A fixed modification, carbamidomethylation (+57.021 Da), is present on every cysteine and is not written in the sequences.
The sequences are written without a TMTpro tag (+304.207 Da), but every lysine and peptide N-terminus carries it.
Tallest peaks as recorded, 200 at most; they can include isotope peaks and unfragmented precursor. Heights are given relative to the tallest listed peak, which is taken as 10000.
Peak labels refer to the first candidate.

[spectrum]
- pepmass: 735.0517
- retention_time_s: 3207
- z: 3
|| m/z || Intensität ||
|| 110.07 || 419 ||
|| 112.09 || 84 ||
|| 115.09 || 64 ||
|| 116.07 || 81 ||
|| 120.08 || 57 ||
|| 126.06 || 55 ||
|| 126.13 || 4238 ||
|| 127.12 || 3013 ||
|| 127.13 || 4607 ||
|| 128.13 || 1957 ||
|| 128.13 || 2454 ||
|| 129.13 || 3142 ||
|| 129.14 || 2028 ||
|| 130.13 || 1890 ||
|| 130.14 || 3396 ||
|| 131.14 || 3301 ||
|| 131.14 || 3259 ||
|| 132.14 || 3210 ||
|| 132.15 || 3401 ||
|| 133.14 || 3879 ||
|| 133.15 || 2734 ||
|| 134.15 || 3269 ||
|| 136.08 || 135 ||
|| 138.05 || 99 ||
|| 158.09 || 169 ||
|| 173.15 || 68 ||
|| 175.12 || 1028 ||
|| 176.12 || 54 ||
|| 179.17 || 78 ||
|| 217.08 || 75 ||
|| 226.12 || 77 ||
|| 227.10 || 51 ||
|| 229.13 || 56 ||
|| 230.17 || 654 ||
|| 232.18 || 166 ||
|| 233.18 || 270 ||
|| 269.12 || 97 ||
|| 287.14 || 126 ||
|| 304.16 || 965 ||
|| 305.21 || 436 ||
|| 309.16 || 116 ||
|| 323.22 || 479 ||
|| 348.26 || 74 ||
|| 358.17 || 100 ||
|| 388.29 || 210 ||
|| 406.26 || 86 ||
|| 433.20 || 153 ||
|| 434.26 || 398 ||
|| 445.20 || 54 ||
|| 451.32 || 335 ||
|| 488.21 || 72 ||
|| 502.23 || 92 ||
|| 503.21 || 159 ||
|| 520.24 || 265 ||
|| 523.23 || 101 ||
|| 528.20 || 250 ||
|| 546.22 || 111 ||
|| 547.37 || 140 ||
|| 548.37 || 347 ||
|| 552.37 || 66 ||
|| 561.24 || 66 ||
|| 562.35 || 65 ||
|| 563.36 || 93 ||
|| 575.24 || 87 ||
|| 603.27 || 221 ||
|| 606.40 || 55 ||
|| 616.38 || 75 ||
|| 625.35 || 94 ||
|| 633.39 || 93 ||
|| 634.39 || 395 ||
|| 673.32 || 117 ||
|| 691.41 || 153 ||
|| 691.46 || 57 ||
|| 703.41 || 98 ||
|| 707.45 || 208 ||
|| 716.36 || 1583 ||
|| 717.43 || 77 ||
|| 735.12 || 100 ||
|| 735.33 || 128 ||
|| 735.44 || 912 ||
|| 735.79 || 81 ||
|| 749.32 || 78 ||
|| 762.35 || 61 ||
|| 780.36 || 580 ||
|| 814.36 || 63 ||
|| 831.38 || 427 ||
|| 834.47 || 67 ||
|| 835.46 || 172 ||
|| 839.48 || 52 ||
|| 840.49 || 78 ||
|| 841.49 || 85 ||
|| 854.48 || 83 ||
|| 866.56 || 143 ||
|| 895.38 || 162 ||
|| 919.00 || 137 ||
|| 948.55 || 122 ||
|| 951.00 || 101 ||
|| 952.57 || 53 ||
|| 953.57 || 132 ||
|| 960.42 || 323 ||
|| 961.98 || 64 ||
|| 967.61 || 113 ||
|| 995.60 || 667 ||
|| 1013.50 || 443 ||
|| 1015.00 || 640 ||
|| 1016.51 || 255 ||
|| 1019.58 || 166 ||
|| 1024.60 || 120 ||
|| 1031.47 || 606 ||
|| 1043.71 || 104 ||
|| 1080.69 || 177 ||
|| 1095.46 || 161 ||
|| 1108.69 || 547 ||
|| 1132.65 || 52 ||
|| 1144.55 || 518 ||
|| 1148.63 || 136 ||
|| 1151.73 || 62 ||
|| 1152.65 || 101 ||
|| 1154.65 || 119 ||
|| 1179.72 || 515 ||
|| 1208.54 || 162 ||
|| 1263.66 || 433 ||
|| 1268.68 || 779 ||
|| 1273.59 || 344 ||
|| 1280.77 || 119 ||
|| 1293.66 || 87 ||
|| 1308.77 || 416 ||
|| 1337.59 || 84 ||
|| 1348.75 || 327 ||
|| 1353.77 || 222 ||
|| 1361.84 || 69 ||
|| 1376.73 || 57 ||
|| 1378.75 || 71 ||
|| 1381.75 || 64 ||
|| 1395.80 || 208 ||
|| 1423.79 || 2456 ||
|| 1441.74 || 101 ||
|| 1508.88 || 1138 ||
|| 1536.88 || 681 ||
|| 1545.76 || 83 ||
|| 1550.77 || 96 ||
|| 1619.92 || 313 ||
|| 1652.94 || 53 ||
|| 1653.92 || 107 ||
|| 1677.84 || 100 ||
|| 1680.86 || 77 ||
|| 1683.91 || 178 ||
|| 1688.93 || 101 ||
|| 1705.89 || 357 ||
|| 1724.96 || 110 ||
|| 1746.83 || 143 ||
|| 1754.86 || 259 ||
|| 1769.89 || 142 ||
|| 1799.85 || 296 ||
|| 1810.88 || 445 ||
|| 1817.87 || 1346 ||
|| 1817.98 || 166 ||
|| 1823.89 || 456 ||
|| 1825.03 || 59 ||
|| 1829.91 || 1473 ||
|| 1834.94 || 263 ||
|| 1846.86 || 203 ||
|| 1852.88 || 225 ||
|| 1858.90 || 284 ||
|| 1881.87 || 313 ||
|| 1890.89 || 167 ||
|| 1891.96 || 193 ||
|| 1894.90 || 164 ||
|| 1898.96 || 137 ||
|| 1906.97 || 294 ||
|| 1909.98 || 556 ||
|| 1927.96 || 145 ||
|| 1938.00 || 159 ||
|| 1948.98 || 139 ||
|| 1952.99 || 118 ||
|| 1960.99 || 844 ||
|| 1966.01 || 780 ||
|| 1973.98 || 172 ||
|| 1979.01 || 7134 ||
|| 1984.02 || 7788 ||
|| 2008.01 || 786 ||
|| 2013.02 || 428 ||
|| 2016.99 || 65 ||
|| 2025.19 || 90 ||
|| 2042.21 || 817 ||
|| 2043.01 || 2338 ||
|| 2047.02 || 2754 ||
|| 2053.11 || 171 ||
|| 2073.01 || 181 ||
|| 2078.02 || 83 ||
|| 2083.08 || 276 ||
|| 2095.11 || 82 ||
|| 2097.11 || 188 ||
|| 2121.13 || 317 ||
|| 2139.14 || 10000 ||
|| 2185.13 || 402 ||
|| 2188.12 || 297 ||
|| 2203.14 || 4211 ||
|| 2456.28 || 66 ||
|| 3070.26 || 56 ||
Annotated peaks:
y1 +R 175.12
y2 +E 304.16
y3 +E 433.20
y4 +S 520.24
y6 +IM[Oxidation] 780.36
y7 +D 895.38
y9 +AE 1095.46
y10 +L 1208.54
y11 +E 1337.59
y12 +K 1769.89
b1 +E 434.26
b2 +K 866.56
b3 +E 995.60
b4 +L 1108.69
b5 +A 1179.72
b6 +E 1308.77
b7 +D 1423.79
b8 +I 1536.88
b9 +M[Oxidation] 1683.91
y1-NH3 158.09
y2-NH3 287.14
y4-H2O 502.23
y4-NH3 503.21
y5-CH4SO 603.27
y6-CH4SO 716.36
y6-H2O 762.35
y7-CH4SO 831.38
y8-CH4SO 960.42
y9-CH4SO 1031.47
y10-CH4SO 1144.55
y11-CH4SO 1273.59
y12-CH4SO 1705.89
b9-CH4SO 1619.92
a1 406.26
a3 967.61
a4 1080.69
a5 1151.73
a6 1280.77
a7 1395.80
a8 1508.88
prec 2203.14
imm R-NH3 112.09
whole tag 305.21
tag reporter 126.13
tag reporter 127.12
tag reporter 127.13
tag reporter 128.13
tag reporter 128.13
tag reporter 129.13
tag reporter 129.14
tag reporter 130.13
tag reporter 130.14
tag reporter 131.14
tag reporter 131.14
tag reporter 132.14
tag reporter 132.15
tag reporter 133.14
tag reporter 133.15
tag reporter 134.15
y1+i 176.12
Likeliest peptide: EKELAEDIM[Oxidation]SEER
Confidence: highly likely, 90%
Runners-up: none in contention
Modifications: oxidation on M9
Elemental formula: C80[13C]14H157N19[15N]4O34S
Calculated mass: 2202.1335 Da
Error: -0.1 ppm
Source protein: Tetratricopeptide repeat protein 19, mitochondrial (Ttc19, D4A6D7)
Protein's organism: Rattus norvegicus
Order not fixed by the main ion series: none

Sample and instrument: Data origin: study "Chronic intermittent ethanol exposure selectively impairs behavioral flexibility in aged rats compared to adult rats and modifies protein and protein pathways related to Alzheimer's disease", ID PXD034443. Species of origin: Rattus norvegicus. Recorded for this sample: material: hippocampus; time: young adult (8 weeks old at start); tmt mix: ethanol gavage and water gavage rats; fraction: 11. Protease for the digest: trypsin. Measured on Q Exactive HF.